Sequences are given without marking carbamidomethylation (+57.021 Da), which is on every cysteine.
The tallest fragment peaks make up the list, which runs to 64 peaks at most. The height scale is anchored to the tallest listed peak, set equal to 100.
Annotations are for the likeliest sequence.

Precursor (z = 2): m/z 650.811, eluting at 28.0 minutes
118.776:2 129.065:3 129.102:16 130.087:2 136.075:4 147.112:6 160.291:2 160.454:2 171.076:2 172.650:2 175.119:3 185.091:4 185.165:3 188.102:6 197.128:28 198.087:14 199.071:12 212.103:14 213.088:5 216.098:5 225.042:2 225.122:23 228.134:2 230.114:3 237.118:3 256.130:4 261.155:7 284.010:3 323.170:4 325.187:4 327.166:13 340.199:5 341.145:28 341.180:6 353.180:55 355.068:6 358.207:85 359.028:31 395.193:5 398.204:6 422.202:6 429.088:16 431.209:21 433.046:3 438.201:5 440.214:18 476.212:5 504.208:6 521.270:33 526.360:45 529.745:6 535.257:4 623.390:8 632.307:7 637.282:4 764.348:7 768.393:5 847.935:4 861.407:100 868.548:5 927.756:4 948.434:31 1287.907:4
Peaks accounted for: 129.102 is y1-H2O | 130.087 is y1-NH3 | 136.075 is imm(Y) | 147.112 is y1 | 185.091 is internal-SP | 188.102 is internal-QS-CO | 197.128 is a2 | 198.087 is internal-QS-H2O | 212.103 is internal-PN | 213.088 is internal-PD | 216.098 is internal-QS | 225.122 is b2 | 261.155 is y2 | 325.187 is a3 | 340.199 is y3-H2O | 341.145 is internal-PDQ | 341.180 is y3-NH3 | 353.180 is b3 | 358.207 is y3 | 422.202 is b4-H2O | 431.209 is y7++ | 440.214 is b4 | 504.208 is internal-PDQY | 521.270 is y4 | 529.745 is y9-H2O++ | 632.307 is y5-NH3 | 764.348 is y6 | 861.407 is y7 | 948.434 is y8
Peptide: (-17.03)-QIQSPDQYPNK
Reliability: 99%
Modified residues: cyclisation to pyroglutamate on the N-terminus | Molecular formula: C57H85N15O20 | Calculated monoisotopic mass: 1299.6095 Da | Share of listed intensity explained: 71% | Bonds covered: 8 of 10

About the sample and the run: The sample under study is from Homo sapiens. Precursors were fragmented using HCD.